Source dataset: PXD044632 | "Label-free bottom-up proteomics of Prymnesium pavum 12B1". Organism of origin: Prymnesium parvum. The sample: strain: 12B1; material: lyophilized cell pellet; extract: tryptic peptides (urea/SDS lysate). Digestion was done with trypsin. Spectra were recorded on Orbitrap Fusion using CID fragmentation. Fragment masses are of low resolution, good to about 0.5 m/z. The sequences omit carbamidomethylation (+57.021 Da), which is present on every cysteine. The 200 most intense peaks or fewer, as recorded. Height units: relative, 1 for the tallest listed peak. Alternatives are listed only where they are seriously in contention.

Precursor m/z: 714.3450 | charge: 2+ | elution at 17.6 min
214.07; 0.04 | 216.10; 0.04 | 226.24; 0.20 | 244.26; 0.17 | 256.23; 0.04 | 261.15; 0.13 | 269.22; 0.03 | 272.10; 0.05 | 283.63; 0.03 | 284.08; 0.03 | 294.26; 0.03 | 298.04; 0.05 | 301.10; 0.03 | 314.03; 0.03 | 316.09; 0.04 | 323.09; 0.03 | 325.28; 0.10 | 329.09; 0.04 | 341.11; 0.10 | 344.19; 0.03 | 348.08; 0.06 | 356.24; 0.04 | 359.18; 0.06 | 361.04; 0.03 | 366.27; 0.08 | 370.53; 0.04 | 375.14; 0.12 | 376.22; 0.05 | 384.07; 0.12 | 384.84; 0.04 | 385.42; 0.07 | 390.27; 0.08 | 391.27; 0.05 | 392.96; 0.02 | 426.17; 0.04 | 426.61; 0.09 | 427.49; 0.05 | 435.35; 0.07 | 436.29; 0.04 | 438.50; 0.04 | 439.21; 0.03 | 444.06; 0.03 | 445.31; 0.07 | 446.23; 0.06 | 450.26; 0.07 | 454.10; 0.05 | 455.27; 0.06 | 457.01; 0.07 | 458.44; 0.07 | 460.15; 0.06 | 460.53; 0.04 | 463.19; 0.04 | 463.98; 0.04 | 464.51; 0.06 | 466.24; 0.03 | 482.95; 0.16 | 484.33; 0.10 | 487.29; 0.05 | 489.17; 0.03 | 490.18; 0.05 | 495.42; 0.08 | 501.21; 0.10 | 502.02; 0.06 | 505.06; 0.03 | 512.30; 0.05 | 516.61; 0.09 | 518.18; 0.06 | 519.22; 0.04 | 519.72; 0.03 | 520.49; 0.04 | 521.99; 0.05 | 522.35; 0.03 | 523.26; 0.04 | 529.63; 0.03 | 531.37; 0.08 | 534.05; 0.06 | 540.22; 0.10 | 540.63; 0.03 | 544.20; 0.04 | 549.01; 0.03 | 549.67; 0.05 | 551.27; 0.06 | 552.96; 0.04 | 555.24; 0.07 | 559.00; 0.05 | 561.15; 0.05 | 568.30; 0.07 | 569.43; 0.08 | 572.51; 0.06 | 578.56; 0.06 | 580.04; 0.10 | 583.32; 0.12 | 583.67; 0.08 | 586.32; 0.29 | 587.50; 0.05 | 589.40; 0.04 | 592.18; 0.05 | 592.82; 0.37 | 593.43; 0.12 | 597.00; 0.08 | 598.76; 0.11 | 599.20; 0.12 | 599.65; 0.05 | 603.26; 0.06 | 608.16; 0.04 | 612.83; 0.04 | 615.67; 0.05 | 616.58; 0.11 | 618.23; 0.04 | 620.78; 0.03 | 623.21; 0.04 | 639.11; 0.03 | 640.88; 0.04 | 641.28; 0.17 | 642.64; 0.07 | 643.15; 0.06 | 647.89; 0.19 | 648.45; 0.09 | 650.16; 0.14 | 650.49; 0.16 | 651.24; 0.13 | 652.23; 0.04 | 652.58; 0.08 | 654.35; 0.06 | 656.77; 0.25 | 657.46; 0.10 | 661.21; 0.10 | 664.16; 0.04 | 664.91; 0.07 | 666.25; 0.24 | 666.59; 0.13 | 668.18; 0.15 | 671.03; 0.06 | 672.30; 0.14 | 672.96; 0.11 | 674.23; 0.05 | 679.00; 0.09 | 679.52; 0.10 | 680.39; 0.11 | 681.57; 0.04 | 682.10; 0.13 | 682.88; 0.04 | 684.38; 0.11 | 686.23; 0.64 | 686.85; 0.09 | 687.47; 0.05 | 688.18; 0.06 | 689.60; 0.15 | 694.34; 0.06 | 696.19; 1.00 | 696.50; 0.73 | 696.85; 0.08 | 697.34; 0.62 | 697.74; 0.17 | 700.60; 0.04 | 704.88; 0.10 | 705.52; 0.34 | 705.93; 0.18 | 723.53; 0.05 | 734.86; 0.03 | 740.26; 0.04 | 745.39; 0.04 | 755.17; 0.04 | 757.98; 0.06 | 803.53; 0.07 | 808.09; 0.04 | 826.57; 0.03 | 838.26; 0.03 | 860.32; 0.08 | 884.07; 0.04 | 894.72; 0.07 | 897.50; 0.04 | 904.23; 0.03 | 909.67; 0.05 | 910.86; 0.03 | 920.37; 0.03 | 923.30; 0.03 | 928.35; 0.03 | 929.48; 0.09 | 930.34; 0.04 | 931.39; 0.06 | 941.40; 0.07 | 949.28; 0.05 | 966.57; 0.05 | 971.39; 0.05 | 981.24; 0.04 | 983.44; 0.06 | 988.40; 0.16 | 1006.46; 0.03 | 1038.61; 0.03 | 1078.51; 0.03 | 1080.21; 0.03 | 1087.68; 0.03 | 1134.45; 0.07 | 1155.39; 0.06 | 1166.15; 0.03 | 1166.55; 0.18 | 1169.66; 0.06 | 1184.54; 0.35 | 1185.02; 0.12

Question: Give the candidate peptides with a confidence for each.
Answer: DKPVQGHFGAEDK
How sure: 0.99
Competing matches: nothing close

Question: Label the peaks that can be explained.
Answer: 216.10 a2 | 244.26 b2 | 341.11 b3 | 501.21 y5-H2O | 540.22 a5 | 551.27 b5-NH3 | 568.30 b5 | 592.82 y11^2 | 666.25 y6 | 705.52 precursor-H2O^2 | 745.39 b7-NH3 | 988.40 y9 | 1166.55 b11 | 1184.54 y11

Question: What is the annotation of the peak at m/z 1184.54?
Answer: You are looking at y11 at m/z 1184.54, which corresponds to the last 11 residues (PVQGHFGAEDK), charge 1+.

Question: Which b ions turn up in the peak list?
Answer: b2, b3, b5 and b11.